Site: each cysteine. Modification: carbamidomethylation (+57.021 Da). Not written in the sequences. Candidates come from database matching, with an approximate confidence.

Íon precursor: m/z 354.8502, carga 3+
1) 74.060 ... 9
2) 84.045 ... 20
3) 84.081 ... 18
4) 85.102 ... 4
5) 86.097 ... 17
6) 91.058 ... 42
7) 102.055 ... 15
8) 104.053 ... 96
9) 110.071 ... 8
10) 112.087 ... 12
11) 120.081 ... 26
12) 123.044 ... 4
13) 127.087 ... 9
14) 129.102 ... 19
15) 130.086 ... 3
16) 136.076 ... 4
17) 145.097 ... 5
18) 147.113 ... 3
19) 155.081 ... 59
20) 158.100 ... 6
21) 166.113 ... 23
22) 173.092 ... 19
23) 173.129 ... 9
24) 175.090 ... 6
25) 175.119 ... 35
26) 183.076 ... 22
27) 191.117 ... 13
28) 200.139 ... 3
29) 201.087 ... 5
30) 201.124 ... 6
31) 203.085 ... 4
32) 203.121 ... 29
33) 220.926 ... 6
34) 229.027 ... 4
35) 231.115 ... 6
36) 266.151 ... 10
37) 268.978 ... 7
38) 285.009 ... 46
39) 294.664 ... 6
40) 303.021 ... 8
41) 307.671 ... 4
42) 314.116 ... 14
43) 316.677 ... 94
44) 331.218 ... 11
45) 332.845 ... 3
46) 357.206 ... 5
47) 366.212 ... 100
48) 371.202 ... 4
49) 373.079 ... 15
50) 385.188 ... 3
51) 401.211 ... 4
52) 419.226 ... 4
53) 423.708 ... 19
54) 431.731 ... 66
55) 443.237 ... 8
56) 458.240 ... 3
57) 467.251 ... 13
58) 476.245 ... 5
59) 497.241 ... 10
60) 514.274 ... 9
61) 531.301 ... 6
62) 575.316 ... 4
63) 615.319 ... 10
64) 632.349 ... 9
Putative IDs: {"EAMVTAERR": "very strong"}
Modifications: none; Elemental formula: C42H75N15O15S; Calculated mass: 1061.5288 Da; Intensity explained: 64%; Cleavages seen: 7 of 8; Residues whose order the peaks leave open: A6-E7
Identified fragments:
- imm T, 74.060
- imm E-H2O, 84.045
- a1, 102.055
- imm M, 104.053
- imm R-NH3, 112.087
- y2^2+, 166.113
- a2, 173.092
- int VT-CO, 173.129
- int AM-CO, 175.090
- y1, 175.119
- b2-H2O, 183.076
- b2, 201.087
- int VT, 201.124
- int AM, 203.085
- int MV-CO, 203.121
- int MV, 231.115
- y4^2+, 266.151
- y5-H2O^2+, 307.671
- b3-H2O, 314.116
- y5^2+, 316.677
- y2, 331.218
- y6-H2O^2+, 357.206
- y6^2+, 366.212
- y7^2+, 431.731
- y3-NH3, 443.237
- y8-H2O^2+, 458.240
- y8^2+, 467.251
- y4-NH3, 514.274
- y4, 531.301
- y5-NH3, 615.319
- y5, 632.349

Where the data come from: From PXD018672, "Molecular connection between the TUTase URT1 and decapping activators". Sample: Arabidopsis thaliana. The peptides come from proteins digested with trypsin.